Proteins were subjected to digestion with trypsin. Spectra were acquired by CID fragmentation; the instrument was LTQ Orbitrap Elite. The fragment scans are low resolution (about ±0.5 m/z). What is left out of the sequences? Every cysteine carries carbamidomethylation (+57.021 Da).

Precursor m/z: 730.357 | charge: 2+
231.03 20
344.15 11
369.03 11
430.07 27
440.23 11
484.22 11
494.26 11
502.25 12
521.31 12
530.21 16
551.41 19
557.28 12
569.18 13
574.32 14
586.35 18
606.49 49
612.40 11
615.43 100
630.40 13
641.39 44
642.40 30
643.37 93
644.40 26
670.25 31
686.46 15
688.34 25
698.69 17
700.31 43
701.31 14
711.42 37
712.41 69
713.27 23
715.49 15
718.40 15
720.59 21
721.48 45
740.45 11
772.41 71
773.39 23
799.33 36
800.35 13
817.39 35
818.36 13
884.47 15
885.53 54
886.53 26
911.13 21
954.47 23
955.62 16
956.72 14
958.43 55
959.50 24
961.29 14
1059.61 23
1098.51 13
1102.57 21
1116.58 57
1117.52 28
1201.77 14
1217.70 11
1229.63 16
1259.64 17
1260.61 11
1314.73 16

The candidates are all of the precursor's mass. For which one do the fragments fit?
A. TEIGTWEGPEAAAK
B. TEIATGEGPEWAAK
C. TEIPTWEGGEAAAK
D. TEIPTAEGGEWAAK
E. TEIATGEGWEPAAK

TEIGTWEGPEAAAK, choice A.

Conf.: firm
Ion assignments: y6 (586.35), y7 +G (643.37), y8 +E (772.41), y9 +W (958.43), y10 +T (1059.61), y10++ (530.21), y11 +G (1116.58), y12 +I (1229.63), y12++ (615.43), b2 +TE (231.03), b3 +I (344.15), b5 +GT (502.25), b6 +W (688.34), b7 +E (817.39), y11-H2O (1098.51), b5-H2O (484.22), b6-H2O (670.25), b7-H2O (799.33), parent-H2O++ (721.48), y7 isotope (644.40), y8 isotope (773.39), b7-H2O isotope (800.35), b7 isotope (818.36), y9 isotope (959.50), y11 isotope (1117.52)